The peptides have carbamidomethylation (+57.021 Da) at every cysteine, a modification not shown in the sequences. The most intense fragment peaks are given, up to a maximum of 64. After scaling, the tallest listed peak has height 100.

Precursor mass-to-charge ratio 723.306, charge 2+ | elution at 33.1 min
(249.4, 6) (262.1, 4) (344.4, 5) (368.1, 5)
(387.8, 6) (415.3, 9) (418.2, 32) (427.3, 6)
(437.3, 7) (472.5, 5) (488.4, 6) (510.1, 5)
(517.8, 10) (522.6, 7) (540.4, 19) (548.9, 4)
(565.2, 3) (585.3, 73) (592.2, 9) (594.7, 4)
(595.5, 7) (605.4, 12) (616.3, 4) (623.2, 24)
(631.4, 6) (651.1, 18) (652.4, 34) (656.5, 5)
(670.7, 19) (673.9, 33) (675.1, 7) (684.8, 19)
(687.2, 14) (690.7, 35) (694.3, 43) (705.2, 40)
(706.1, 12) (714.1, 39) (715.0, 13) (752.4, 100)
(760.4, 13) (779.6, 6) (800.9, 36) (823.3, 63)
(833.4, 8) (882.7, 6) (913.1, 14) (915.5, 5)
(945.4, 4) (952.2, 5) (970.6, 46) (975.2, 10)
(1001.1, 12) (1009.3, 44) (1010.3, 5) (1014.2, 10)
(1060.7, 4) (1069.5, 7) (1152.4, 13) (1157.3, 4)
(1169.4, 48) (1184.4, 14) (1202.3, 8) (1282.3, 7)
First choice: YICGEAPDYDRS, 0.99
Mods: only the fixed ones; Formula: C61H88N16O23S; Explained intensity: 46%; Backbone bonds with an ion: 7 of 11; Organism: Mus musculus; Measured neutral mass: 1444.597 Da; Specificity: one end was not made by the enzyme
Peaks accounted for:
y2	262.1
b3	437.3
y10^2+	585.3
b5	623.2
b11^2+	670.7
b6	694.3
precursor-18^2+	714.1
y6	752.4
y7	823.3
y9	1009.3
y9 isotope	1010.3
b9	1069.5
y10-17	1152.4
y10	1169.4
b10	1184.4

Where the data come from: Sample source (organism): Mus musculus. Sample conditions: run type: fraction series; material: testis; extract: phosphopeptides, SCX-IMAC enrichment; fraction: 7. Cleaved with trypsin. The fragmentation method was CID, and the measurements were made on LTQ Orbitrap. Fragment tolerance: 0.5 m/z.